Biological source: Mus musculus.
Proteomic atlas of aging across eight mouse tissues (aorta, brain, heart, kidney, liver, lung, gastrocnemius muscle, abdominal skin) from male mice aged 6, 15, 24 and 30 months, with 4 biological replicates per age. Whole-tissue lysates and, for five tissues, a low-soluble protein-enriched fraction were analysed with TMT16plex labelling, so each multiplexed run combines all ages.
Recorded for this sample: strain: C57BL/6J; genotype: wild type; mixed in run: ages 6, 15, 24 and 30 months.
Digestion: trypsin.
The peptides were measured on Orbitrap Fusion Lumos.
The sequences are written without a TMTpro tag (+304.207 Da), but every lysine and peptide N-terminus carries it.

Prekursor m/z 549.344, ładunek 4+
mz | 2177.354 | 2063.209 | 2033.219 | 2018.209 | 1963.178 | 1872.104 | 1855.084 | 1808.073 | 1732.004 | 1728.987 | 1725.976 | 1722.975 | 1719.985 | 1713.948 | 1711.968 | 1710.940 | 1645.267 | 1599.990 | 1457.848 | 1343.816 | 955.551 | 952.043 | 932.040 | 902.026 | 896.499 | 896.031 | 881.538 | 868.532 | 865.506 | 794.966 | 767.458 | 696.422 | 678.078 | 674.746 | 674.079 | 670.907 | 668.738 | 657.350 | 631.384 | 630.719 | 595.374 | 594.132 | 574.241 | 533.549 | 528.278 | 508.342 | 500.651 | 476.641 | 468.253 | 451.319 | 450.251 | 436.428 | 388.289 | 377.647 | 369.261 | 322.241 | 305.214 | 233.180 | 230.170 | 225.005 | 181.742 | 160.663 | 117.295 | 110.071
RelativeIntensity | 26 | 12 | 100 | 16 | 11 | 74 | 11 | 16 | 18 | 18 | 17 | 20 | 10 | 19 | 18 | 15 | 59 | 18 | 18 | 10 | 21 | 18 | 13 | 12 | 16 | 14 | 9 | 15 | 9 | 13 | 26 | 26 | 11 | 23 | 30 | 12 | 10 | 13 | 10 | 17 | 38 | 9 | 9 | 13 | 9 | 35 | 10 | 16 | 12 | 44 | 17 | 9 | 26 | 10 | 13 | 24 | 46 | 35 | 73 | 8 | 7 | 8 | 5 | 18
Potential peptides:
  KKEEATSGK (confident)
Mods: only the fixed ones; Calculated monoisotopic mass: 2193.3475 Da; Explained intensity: 22%; Bond coverage: 7 of 8; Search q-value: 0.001; Precursor neutral mass: 2193.347 Da; Residues whose order the peaks leave open: K2-E3
Interpreted peaks:
m/z 305.214: tag ion
m/z 369.261: b1²⁺
m/z 451.319: y1
m/z 476.641: b4³⁺
m/z 508.342: y2
m/z 595.374: y3
m/z 696.422: y4
m/z 767.458: y5
m/z 896.499: y6
m/z 1457.848: y8
m/z 1599.990: b6